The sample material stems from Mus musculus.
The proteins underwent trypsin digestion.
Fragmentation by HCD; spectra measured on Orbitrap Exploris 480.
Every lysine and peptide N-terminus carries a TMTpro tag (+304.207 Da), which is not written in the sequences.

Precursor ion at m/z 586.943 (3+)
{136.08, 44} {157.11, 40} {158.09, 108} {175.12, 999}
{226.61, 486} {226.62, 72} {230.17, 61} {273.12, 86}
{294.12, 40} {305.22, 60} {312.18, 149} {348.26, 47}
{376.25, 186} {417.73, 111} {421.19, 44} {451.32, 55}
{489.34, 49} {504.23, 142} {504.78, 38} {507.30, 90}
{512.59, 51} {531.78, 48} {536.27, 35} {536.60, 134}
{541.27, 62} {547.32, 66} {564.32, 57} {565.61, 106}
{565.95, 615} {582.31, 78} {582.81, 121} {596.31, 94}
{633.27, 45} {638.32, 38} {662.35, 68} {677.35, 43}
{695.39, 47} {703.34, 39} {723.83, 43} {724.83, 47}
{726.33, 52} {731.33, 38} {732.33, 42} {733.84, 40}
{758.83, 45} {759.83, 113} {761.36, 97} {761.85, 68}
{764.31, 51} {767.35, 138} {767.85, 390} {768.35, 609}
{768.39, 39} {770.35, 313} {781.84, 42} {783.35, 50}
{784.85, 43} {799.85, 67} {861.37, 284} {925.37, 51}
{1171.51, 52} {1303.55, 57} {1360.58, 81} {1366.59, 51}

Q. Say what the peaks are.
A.
175.12	y1 +R
421.19	y3 +MD
925.37	y7
376.25	b1 +A
507.30	b2 +M
564.32	b3 +G
417.73	b5²⁺ +NR
531.78	b7²⁺ +PM
596.31	b8²⁺ +E
157.11	y1-H2O
158.09	y1-NH3
273.12	y2-NH3
504.23	y4-CH4SO
633.27	y5-CH4SO
764.31	y6-CH4SO
861.37	y7-CH4SO
726.33	b10-H2O²⁺
348.26	a1
565.61	parent-CH4SO³⁺
305.22	intact tag

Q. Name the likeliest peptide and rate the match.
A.
1. AMGNRPMEM(ox)MDR (confidence 0.95)